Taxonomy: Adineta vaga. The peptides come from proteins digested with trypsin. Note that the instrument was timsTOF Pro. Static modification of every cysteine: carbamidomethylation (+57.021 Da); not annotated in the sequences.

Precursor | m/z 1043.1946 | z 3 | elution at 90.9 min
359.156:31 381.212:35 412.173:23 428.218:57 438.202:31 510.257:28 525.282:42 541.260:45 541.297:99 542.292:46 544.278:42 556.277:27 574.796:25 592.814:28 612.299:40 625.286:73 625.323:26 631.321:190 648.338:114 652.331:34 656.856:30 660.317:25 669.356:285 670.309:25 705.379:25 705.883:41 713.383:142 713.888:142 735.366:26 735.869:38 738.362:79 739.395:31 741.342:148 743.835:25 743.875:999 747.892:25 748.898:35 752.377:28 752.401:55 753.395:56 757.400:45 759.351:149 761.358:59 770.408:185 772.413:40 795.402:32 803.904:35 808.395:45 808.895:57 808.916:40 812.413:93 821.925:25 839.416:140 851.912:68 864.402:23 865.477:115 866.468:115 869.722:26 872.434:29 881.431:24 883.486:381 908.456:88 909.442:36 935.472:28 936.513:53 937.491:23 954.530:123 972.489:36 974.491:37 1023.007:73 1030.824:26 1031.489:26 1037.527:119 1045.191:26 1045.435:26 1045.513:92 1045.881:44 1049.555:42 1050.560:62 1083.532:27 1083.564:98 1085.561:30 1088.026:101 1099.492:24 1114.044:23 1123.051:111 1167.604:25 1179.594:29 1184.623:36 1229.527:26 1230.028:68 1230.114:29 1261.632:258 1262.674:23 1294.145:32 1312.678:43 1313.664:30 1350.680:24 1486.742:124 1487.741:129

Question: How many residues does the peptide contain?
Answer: The peptide is 28 residues long.

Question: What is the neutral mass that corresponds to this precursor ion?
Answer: Result 3126.562 Da; calc: (m/z − 1.00728) × 3.

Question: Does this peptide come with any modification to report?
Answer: No.

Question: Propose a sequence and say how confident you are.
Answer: IENALQTIAETQLSEPQPDPITLDEFSK
P(correct): 99%
Alternatives: none

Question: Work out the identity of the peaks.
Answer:
| m/z | ion |
|---|---|
| 359.156 | ETQ internal |
| 381.212 | y(3)+ |
| 428.218 | b(4)+ |
| 438.202 | PQPD internal |
| 510.257 | y(4)+ |
| 525.282 | y(9)++ |
| 541.297 | b(5)+ |
| 625.286 | y(5)+ |
| 631.321 | y(11)++ |
| 648.338 | PQPDPI internal |
| 652.331 | b(6)-NH3+ |
| 669.356 | b(6)+ |
| 735.366 | y(13)-NH3++ |
| 735.869 | y(13)-NH3++ isotope |
| 738.362 | y(6)+ |
| 743.875 | y(13)++ |
| 752.401 | b(7)-H2O+ |
| 770.408 | b(7)+ |
| 808.395 | y(14)++ |
| 808.895 | y(14)++ isotope |
| 839.416 | y(7)+ |
| 851.912 | y(15)++ |
| 865.477 | b(8)-H2O+ |
| 866.468 | b(8)-NH3+ |
| 883.486 | b(8)+ |
| 908.456 | y(16)++ |
| 935.472 | y(8)-NH3+ |
| 936.513 | b(9)-H2O+ |
| 937.491 | b(9)-NH3+ |
| 954.530 | b(9)+ |
| 972.489 | y(17)++ |
| 1023.007 | y(18)++ |
| 1037.527 | precursor-NH3+++ |
| 1049.555 | y(9)+ |
| 1083.564 | b(10)+ |
| 1114.044 | y(20)-H2O++ |
| 1123.051 | y(20)++ |
| 1167.604 | b(11)-NH3+ |
| 1179.594 | y(21)++ |
| 1184.623 | b(11)+ |
| 1230.114 | y(22)++ |
| 1261.632 | y(11)+ |
| 1294.145 | y(23)++ |
| 1312.678 | b(12)+ |
| 1350.680 | y(24)++ |
| 1486.742 | y(13)+ |
| 1487.741 | y(13)+ isotope |

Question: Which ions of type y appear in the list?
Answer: y3, y4, y5, y6, y7, y9, y11, y13, y14, y15, y16, y17, y18, y20, y21, y22, y23 and y24.

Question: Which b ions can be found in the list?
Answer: b4, b5, b6, b7, b8, b9, b10, b11 and b12.

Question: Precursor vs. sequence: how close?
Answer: That is an error of +0.4 ppm, since the calculated m/z is 1043.1942.